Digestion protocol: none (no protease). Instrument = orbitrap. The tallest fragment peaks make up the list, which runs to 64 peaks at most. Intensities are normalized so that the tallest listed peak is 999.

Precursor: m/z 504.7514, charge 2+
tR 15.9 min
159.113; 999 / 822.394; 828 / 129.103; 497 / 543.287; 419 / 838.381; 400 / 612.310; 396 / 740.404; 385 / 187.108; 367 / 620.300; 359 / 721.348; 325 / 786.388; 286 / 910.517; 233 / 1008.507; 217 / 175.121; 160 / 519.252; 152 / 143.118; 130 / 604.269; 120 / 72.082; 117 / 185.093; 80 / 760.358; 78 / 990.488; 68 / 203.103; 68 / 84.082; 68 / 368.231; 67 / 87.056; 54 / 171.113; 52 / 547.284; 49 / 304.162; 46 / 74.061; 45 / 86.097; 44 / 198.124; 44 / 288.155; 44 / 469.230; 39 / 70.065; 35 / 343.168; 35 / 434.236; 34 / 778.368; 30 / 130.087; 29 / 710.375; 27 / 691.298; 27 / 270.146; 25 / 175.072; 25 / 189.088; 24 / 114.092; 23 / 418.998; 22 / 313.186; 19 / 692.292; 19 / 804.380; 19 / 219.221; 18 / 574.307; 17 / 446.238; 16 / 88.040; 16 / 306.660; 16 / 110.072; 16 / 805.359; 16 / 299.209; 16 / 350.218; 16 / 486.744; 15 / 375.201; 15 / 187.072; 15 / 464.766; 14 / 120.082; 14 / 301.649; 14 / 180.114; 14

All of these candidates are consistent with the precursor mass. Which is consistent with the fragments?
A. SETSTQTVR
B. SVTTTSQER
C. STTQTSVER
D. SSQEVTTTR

Option B.

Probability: 99%
Fragment assignments:
Imm-V	72.082
Imm-T	74.061
a2	159.113
y1	175.121
internal TT-H2O	185.093
b2	187.108
internal TS	189.088
internal TT	203.103
b3-H2O	270.146
b3	288.155
y5-H2O²⁺	301.649
y2	304.162
y4	519.252
y5	620.300
y6	721.348
y7-H2O	804.380
y7	822.394